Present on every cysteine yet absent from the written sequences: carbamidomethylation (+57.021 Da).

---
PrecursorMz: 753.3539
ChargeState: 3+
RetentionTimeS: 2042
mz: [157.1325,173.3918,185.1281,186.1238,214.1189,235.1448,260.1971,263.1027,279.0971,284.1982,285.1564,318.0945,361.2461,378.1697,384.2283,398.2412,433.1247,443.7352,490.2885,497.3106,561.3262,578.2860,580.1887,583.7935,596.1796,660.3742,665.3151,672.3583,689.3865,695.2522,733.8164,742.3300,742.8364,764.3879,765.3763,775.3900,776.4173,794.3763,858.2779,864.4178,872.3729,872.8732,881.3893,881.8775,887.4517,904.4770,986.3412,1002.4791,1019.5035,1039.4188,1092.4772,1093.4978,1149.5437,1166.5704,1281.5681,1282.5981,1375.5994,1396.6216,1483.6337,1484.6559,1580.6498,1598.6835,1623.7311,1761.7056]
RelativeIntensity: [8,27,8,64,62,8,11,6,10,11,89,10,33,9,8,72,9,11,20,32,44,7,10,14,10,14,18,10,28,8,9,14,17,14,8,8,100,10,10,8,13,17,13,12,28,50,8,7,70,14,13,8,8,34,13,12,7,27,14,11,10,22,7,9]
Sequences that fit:
- NVAIVYDSN[+0.9840]DFDQSQAETLK	fairly confident
Theoretical neutral mass: 2257.0386 Da | Mass error: +0.5 ppm | Intensity explained: 78% | Order taken from the database: N1-V2, N9-D10, L19-K20
Fragment assignments: internal AI-CO = 157.1325, internal AI = 185.1281, a2 = 186.1238, b2 = 214.1189, y2 = 260.1971, internal DF = 263.1027, internal YD = 279.0971, internal VAI = 284.1982, b3 = 285.1564, internal DSN[+0.9840] = 318.0945, y3 = 361.2461, internal VYD = 378.1697, b4 = 398.2412, internal DSN[+0.9840]D = 433.1247, y8-H2O++ = 443.7352, y4 = 490.2885, b5 = 497.3106, y5 = 561.3262, y10++ = 583.7935, b6 = 660.3742, y6-NH3 = 672.3583, y6 = 689.3865, y13-NH3++ = 733.8164, y13++ = 742.3300, y13++ iso1 = 742.8364, y7 = 776.4173, y15-H2O++ = 872.3729, y15-NH3++ = 872.8732, y8-NH3 = 887.4517, y8 = 904.4770, y9-NH3 = 1002.4791, y9 = 1019.5035, b10 = 1092.4772, y10-NH3 = 1149.5437, y10 = 1166.5704, y12 = 1396.6216, y14 = 1598.6835

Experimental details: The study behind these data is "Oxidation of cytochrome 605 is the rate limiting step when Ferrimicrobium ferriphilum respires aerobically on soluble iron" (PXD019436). Sample: Ferrimicrobium acidiphilum DSM 19497. Sample details: run type: fraction series; strain: DSM 19497; material: cells; fraction: basic reverse phase fraction 04. Enzyme: trypsin. For these measurements the instrument was Orbitrap Fusion and fragmentation was done by HCD.